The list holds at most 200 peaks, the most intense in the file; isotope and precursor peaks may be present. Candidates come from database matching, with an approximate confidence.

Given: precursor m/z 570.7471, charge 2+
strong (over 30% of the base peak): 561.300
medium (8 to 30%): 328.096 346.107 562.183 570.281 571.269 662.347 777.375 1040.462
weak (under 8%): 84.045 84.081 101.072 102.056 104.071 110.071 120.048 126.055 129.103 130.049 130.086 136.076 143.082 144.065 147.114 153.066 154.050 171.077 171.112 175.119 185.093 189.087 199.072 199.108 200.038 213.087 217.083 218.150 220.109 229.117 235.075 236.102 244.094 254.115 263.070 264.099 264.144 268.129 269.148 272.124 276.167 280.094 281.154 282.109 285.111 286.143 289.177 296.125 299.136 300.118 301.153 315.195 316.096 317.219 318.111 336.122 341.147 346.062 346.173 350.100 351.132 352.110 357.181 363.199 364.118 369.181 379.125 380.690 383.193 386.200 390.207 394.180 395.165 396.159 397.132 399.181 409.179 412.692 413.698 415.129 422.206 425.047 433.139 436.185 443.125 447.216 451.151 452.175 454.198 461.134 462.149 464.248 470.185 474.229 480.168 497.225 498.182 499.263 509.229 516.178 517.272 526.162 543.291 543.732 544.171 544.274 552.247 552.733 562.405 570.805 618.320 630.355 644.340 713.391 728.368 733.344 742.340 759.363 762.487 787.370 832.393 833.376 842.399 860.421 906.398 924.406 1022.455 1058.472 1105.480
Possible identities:
#1 ESM(ox)DTPTSTR - confident
PTMs: oxidation on M3 | Formula: C43H73N13O21S | Theoretical neutral mass: 1139.4765 Da | Precursor mass error: +2.8 ppm | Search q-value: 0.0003 | Source protein: Proliferation marker protein Ki-67 (MKI67, P46013) | Location: 2109-2118 | Organism: Homo sapiens
Marked peaks:
| m/z | ion |
|---|---|
| 84.045 | Imm-E-H2O |
| 102.056 | a1+ |
| 171.112 | internal TP-CO |
| 175.119 | y1+ |
| 189.087 | a2+ |
| 199.072 | b2-H2O+ |
| 199.108 | internal TP |
| 217.083 | b2+ |
| 235.075 | internal SM(ox) |
| 263.070 | internal M(ox)D |
| 276.167 | y2+ |
| 281.154 | y5++ |
| 300.118 | b3-CH4SO+ |
| 336.122 | a3+ |
| 346.107 | b3-H2O+ |
| 346.173 | y3-NH3+ |
| 350.100 | internal SM(ox)D |
| 363.199 | y3+ |
| 364.118 | b3+ |
| 447.216 | y4-NH3+ |
| 451.151 | internal SM(ox)DT |
| 454.198 | y8-NH3++ |
| 461.134 | b4-H2O+ |
| 464.248 | y4+ |
| 497.225 | y9-H2O++ |
| 543.291 | y5-H2O+ |
| 544.274 | y5-NH3+ |
| 561.300 | y5+ |
| 562.183 | b5-H2O+ |
| 644.340 | y6-H2O+ |
| 662.347 | y6+ |
| 759.363 | y7-H2O+ |
| 777.375 | y7+ |
| 906.398 | y8-H2O+ |
| 924.406 | y8+ |

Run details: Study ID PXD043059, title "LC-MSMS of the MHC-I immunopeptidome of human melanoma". Sample from Homo sapiens. Experimental condition: extract: MHC class I immunoprecipitated peptides. Prep note: protease digestion skipped. Which instrument? orbitrap.